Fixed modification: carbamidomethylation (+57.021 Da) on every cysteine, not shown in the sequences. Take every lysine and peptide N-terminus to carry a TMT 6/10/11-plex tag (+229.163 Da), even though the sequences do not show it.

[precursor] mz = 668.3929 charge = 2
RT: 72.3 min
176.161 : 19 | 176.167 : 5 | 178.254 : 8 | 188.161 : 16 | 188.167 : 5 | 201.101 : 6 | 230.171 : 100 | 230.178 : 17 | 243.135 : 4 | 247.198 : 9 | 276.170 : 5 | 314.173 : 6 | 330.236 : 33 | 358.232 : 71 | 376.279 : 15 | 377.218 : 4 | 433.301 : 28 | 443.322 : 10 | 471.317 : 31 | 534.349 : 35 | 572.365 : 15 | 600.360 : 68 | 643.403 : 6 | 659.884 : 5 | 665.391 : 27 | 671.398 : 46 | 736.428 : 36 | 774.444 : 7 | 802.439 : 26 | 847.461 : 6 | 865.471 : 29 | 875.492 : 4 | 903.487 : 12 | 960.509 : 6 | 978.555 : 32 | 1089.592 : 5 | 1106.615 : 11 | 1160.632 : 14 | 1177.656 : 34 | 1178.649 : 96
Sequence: QLEAMTGK
Confidence: 0.99
PTMs: only the fixed ones | Elemental formula: C52[13C]8H104N12[15N]2O17S | Monoisotopic mass: 1334.7634 Da | Mass error: +5.9 ppm | Intensity explained: 72% | Protein match: Small ribosomal subunit protein uS3 (rpsC, B8G1X2) | Measured neutral mass: 1334.771 Da
Matched peaks: 376.28 [y(1)], 433.30 [y(2)], 534.35 [y(3)], 665.39 [y(4)], 736.43 [y(5)], 865.47 [y(6)], 978.56 [y(7)], 358.23 [b(1)], 471.32 [b(2)], 600.36 [b(3)], 671.40 [b(4)], 802.44 [b(5)], 903.49 [b(6)], 960.51 [b(7)], 847.46 [y(6)-H2O], 330.24 [a(1)], 443.32 [a(2)], 572.37 [a(3)], 643.40 [a(4)], 774.44 [a(5)], 875.49 [a(6)], 659.88 [prec-NH3^2], 243.14 [internal LE], 314.17 [internal LEA], 230.17 [intact tag]

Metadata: Source species: Desulfitobacterium hafniense DCB-2. Experimental condition: strain: DCB-2; material: cells; extract: OFF-Gel peptide fraction; fraction: 07. The proteins had been digested by trypsin. Fragment spectra were generated by HCD and measured on Orbitrap Fusion Lumos.